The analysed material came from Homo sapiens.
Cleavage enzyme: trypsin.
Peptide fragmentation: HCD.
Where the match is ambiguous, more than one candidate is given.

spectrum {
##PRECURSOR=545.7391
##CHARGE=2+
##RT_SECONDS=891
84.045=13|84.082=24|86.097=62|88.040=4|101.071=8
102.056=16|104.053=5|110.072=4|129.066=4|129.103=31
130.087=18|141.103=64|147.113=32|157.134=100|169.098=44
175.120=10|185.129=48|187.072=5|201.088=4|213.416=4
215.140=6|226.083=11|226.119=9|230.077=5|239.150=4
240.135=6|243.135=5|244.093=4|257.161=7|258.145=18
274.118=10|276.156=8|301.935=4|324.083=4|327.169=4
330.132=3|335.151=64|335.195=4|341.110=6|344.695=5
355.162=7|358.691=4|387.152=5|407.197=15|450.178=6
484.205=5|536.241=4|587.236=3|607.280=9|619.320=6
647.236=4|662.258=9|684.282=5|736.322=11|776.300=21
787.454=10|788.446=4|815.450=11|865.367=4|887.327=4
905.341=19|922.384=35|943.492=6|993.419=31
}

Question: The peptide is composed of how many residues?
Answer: The peptide has 10 residues.

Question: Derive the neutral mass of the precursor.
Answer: 1089.464 Da, the result of (m/z minus 1.00728) times 2.

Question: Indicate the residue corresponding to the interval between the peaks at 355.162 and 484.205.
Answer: They sit 129.043 apart, and that matches glutamate (E) (residue mass 129.043).

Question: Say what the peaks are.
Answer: y1 (147.113); y2 (276.156); y3 (407.197); y4 (536.241); y5 (607.280); y6 (736.322); y7 (865.367); y8 (922.384); y9 (993.419); b2 (169.098); b3 (226.119); b4 (355.162); b5 (484.205); b7 (684.282); y1-18 (129.103); y1-17 (130.087); y2-18 (258.145); a2 (141.103); a4 (327.169); EEA internal (330.132); AGEE internal (387.152); imm. E-18 (84.045); imm. K-17 (84.082); imm. E (102.056); imm. M (104.053)

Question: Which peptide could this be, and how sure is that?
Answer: PAGEEAEMEK
ID confidence: 0.99